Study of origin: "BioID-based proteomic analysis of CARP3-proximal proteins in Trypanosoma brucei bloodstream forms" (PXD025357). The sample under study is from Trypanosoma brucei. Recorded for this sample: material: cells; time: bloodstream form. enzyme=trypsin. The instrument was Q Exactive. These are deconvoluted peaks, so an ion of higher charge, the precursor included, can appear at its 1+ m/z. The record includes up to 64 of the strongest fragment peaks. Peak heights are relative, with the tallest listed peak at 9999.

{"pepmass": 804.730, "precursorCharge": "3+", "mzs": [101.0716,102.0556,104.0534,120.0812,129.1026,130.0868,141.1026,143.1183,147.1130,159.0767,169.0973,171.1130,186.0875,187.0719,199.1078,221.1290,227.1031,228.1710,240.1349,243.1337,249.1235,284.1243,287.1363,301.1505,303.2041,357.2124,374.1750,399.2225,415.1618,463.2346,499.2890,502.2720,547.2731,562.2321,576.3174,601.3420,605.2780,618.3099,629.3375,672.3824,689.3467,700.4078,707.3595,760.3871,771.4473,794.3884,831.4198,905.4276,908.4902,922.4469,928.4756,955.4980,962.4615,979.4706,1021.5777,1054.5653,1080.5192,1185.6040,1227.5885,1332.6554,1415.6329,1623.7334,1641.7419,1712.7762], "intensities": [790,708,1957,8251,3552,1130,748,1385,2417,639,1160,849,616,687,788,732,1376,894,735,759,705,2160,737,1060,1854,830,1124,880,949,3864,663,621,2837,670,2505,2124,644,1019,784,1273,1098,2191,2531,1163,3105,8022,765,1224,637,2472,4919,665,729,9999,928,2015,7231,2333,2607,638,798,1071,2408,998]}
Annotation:
y1	147.1130
y3	303.2041
y4	463.2346
y5	576.3174
y6	707.3595
y7	794.3884
y8	922.4469
y9	979.4706
y10	1080.5192
y11	1227.5885
y13	1415.6329
y15	1641.7419
y16	1712.7762
b2	228.1710
b3	357.2124
b5	601.3420
b6	700.4078
b7	771.4473
b10	1054.5653
b11	1185.6040
b12	1332.6554
y1-H2O	129.1026
y1-NH3	130.0868
y8-NH3	905.4276
y15-H2O	1623.7334
int. AP-CO	141.1026
int. VA-CO	143.1183
int. TG	159.0767
int. AP	169.0973
int. VA	171.1130
int. GQ	186.0875
int. EG	187.0719
int. PE-CO	199.1078
int. FT-CO	221.1290
int. PE	227.1031
int. EL	243.1337
int. FT	249.1235
int. PEG	284.1243
int. TGQ	287.1363
int. ELM	374.1750
int. PEGM	415.1618
int. KELM	502.2720
int. PEGMF	562.2321
imm. Q	101.0716
imm. E	102.0556
imm. M	104.0534
imm. F	120.0812
Match: VKELMVAPEGMFTGQSMLC(cam)GVK - firm
Mods: carbamidomethylation on C19 | Formula: C104H174N26O31S4 | Backbone bonds with an ion: 17 of 21 | Source protein: 60S ribosomal protein L2, putative (Tb05.28F8.80, Q57W56) | Residues: 72-93 | Species: Trypanosoma brucei